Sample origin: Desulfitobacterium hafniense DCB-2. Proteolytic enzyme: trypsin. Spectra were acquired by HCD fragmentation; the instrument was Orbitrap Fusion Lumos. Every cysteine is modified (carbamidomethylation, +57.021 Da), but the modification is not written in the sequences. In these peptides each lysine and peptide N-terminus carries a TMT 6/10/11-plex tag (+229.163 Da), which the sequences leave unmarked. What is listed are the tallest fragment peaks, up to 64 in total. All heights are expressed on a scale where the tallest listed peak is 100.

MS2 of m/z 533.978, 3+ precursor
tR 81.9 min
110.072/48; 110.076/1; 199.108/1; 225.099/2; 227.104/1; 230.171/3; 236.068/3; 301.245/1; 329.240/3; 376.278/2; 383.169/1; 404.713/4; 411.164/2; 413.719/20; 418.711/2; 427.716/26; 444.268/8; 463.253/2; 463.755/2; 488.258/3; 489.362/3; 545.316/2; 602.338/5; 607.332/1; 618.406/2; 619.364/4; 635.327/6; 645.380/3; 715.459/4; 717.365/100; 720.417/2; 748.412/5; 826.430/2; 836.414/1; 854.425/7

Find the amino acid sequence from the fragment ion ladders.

Precursor at m/z 533.978 and 3+, hence neutral mass 1598.912 Da.

Starting from water plus a proton (19.018), the y series reads from the C-terminus:
y1 376.278: +357.260 = K(+229.16)
y2 489.362: +113.084 = L/I
y3 618.406: +129.044 = E
y4 715.459: +97.053 = P
Mass difference, last y ion to MH+: 884.46 = an unresolved gap

b-ion series, N-terminus onward, starting at 1.007 (a proton):
b2 488.258: +487.251 = maybe E + E, after taking off the terminal +229.16
b3 635.327: +147.069 = F
b4 748.412: +113.085 = L/I

b 748.412 plus y 715.459 differs from the neutral mass plus two protons by 137.06 = H

The steps fix (487.251 Da)FLHPELK, where a mass stands for residues that they leave open. Leu and Ile weigh the same, so both are written L.

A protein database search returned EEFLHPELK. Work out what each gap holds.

487.251 = (+229.16)-EE (calculated 487.248)
Calculated mass 1598.907 Da; observed 1598.912 Da.

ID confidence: 99%
What each peak is:
immonium H: 110.07
whole tag: 230.17
y1: 376.28
b2: 488.26
y2: 489.36
a3: 607.33
y3: 618.41
b3: 635.33
y4: 715.46
a4: 720.42
b4: 748.41